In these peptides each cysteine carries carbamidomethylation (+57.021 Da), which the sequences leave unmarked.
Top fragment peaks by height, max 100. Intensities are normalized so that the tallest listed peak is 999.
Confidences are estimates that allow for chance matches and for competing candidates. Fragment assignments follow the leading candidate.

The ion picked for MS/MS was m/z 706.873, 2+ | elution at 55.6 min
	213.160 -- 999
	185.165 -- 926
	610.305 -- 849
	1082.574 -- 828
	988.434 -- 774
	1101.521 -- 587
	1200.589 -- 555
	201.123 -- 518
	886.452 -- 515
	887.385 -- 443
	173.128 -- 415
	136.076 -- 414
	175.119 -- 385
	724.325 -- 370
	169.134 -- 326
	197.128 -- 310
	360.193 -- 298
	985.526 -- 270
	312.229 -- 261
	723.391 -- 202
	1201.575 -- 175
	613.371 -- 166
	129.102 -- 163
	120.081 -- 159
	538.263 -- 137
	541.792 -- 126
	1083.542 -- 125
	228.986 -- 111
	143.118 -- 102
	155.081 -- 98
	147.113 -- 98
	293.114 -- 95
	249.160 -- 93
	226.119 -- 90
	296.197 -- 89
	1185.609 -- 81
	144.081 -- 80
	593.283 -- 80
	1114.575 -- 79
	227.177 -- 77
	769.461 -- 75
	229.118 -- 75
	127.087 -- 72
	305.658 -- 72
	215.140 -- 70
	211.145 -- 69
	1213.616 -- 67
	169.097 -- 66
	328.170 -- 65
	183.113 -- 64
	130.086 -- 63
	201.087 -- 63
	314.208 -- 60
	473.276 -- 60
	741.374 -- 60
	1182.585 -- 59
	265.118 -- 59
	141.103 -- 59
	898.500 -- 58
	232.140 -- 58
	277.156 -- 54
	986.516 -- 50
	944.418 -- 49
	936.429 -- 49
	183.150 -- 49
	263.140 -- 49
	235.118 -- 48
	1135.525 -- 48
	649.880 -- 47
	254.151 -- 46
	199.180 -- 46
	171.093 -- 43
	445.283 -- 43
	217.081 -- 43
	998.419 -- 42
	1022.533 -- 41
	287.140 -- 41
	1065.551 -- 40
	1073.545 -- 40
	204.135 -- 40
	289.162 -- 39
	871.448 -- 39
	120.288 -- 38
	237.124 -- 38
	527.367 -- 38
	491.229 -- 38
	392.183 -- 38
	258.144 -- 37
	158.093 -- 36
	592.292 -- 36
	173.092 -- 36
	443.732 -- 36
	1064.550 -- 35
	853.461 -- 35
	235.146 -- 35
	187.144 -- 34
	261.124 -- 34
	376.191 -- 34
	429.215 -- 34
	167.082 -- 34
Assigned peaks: 120.08 Imm-F, 136.08 Imm-Y, 158.09 y1-NH3, 175.12 y1, 185.17 a2, 187.14 LT-CO internal, 197.13 LT-H2O internal, 213.16 b2, 215.14 LT internal, 217.08 SE internal, 237.12 TY-CO internal, 265.12 TY internal, 296.20 VLT-H2O internal, 312.23 b3, 314.21 VLT internal, 538.26 y4, 592.29 y10-NH3^2, 724.33 y6, 887.39 y7, 988.43 y8, 1101.52 y9, 1182.59 y10-H2O, 1200.59 y10
Top hit: VIVLTYGEFSER
Probability correct: 99%
Elemental formula: C65H101N15O20
Explained intensity: 44%
Bonds covered: 7 of 11
Precursor neutral mass: 1411.731 Da
Residues whose order the peaks leave open: V1-I2, G7-E8, F9-E11

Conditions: The sample: organism: Metallosphaera javensis; material: whole cells; treatment: none (host monoculture). The protein sample was treated with trypsin for digestion. MS instrument: Orbitrap Exploris 480 | fragmentation: HCD.